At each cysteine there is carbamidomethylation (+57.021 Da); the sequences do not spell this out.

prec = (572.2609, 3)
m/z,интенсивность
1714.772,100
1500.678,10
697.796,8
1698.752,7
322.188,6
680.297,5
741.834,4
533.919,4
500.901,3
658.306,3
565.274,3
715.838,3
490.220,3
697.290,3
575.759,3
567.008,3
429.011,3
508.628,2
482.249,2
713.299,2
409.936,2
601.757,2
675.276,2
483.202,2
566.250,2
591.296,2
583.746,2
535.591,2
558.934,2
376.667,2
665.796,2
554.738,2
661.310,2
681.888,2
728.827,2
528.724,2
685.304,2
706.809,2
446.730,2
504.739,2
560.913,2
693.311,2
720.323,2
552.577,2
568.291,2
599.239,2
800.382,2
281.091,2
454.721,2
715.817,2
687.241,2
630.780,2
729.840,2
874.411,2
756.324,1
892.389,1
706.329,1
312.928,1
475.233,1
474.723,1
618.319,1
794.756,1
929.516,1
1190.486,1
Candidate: DVANIAGTGVVDQDFR plus a calcium ion in place of two protons (+37.947 Da), site not determined (confidence 0.40)
Fragment annotation: 322.188 [y2], 500.901 [y14 3+], 528.724 [y9-H2O 2+], 533.919 [y15 3+], 565.274 [y4], 566.250 [y10 2+], 601.757 [y11 2+], 658.306 [y12 2+], 706.329 [y13-H2O 2+], 706.809 [y13-NH3 2+], 741.834 [y14-H2O 2+], 800.382 [y15 2+], 1500.678 [y14], 1714.772 [precursor]

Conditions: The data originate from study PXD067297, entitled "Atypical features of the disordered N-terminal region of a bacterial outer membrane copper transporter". Organism of origin: Caulobacter vibrioides NA1000. Recorded for this sample: strain: NA1000; medium: PYE. Peptides were generated by digestion with trypsin. Note that the instrument was timsTOF Pro.